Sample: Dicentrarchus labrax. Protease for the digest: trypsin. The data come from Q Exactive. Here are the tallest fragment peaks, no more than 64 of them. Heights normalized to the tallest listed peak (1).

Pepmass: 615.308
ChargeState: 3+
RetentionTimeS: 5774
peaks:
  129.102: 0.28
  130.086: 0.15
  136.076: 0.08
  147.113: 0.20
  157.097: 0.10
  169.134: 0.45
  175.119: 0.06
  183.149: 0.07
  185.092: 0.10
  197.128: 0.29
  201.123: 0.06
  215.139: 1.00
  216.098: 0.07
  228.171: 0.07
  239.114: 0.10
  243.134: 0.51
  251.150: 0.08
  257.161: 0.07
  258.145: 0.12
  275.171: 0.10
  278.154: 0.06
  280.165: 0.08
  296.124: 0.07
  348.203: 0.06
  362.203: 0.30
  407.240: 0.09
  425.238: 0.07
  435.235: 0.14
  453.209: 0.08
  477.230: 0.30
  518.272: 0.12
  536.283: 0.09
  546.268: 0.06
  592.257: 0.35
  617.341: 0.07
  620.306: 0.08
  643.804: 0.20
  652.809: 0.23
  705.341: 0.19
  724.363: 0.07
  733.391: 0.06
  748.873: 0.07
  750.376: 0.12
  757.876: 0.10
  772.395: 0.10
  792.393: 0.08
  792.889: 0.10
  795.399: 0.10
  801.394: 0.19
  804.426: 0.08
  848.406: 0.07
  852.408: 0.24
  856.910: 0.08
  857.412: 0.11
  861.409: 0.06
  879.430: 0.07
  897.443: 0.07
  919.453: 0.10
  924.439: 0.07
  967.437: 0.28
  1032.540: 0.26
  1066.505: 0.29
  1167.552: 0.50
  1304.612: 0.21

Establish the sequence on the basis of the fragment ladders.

From precursor m/z 615.308 and charge 3+, the neutral mass comes to 1842.902 Da.

The y-ion series, read from the C-terminus, with a start of 19.018 (water plus a proton):
y1 147.113: +128.095 = K
y2 275.171: +128.058 = Q
y3 362.203: +87.032 = S
y4 477.230: +115.027 = D
y5 592.257: +115.027 = D
y6 705.341: +113.084 = L/I
y7 852.408: +147.067 = F
y8 967.437: +115.029 = D
y9 1066.505: +99.068 = V
y10 1167.552: +101.047 = T
y11 1304.612: +137.060 = H
Last y ion to whole peptide (MH+): 539.30 = residues left unassigned

From these steps alone: (539.30 Da)HTVDFLDDSQK. L = Leu or Ile.

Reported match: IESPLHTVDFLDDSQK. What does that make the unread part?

The gap of 539.30 is IESPL, calculated 539.296.
Calculated mass 1842.900 Da; observed 1842.902 Da.

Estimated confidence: 99%
Peaks accounted for: 129.102 y(1)-H2O, 130.086 y(1)-NH3, 147.113 y(1), 157.097 int SP-CO, 185.092 int SP, 201.123 int TV, 215.139 a(2), 216.098 int SQ, 239.114 int HT, 243.134 b(2), 251.150 int LH, 257.161 y(2)-H2O, 258.145 y(2)-NH3, 275.171 y(2), 348.203 int PLH, 362.203 y(3), 435.235 int SPLH, 453.209 int HTVD, 477.230 y(4), 592.257 y(5), 643.804 y(11)-H2O^2, 652.809 y(11)^2, 705.341 y(6), 748.873 y(13)-H2O^2, 757.876 y(13)^2, 792.393 y(14)-H2O^2, 792.889 y(14)-H2O^2 iso1, 801.394 y(14)^2, 852.408 y(7), 856.910 y(15)-H2O^2, 857.412 y(15)-H2O^2 iso1, 967.437 y(8), 1066.505 y(9), 1167.552 y(10), 1304.612 y(11)